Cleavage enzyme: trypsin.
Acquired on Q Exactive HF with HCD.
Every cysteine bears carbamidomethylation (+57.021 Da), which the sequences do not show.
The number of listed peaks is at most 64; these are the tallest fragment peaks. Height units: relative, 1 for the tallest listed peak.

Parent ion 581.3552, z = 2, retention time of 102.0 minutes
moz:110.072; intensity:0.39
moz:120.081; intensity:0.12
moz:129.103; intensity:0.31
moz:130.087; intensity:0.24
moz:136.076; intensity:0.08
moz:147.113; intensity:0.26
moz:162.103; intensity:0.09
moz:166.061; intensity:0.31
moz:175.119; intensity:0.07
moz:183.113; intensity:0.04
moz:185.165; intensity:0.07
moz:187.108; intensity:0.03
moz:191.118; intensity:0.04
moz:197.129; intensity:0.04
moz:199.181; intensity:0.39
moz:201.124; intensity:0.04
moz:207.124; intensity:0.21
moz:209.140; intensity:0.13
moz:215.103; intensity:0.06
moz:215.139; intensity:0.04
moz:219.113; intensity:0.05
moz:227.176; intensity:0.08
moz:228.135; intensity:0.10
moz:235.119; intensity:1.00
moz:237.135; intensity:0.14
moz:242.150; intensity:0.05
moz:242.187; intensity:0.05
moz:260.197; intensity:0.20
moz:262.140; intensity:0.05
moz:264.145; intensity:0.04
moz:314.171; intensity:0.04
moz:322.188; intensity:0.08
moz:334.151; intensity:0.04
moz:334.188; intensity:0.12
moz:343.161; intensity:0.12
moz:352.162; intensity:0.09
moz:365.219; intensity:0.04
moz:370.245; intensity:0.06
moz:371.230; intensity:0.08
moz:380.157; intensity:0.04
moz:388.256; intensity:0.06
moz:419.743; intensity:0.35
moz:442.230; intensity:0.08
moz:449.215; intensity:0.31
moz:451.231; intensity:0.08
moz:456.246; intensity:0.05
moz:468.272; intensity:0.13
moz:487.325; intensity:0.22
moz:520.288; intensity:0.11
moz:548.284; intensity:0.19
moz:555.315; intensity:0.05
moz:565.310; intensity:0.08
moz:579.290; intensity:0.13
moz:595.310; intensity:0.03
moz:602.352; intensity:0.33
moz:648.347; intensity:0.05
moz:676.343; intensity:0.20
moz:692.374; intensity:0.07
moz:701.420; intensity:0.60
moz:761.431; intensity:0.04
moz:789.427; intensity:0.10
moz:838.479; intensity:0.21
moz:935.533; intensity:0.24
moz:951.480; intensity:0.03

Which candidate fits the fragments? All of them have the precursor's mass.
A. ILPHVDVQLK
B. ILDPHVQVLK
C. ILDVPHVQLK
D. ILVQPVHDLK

A
Matched b and y ion counts: 11 for A, 6 for B, 7 for C and 5 for D.

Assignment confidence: 99%
What each peak is: 235.119 (int. PH); 701.420 (y(6)); 199.181 (a(2)); 110.072 (imm. H); 419.743 (y(7)²⁺); 602.352 (y(5)); 449.215 (int. PHVD); 129.103 (y(1)-H2O); 147.113 (y(1)); 130.087 (y(1)-NH3); 935.533 (y(8)); 487.325 (y(4)); 207.124 (int. PH-CO); 838.479 (y(7)); 260.197 (y(2)); 676.343 (int. PHVDVQ); 548.284 (int. PHVDV); 237.135 (int. HV); 468.272 (y(8)²⁺); 209.140 (int. HV-CO); 334.188 (int. PHV); 343.161 (int. DVQ); 228.135 (int. VQ); 352.162 (int. HVD); 227.176 (b(2)); 451.231 (int. HVDV); 371.230 (y(3)-NH3); 442.230 (int. VDVQ); 388.256 (y(3)); 370.245 (y(3)-H2O); 215.103 (int. VD); 242.150 (int. QL); 242.187 (y(2)-H2O); 456.246 (int. DVQL); 314.171 (int. VDV); 187.108 (int. VD-CO)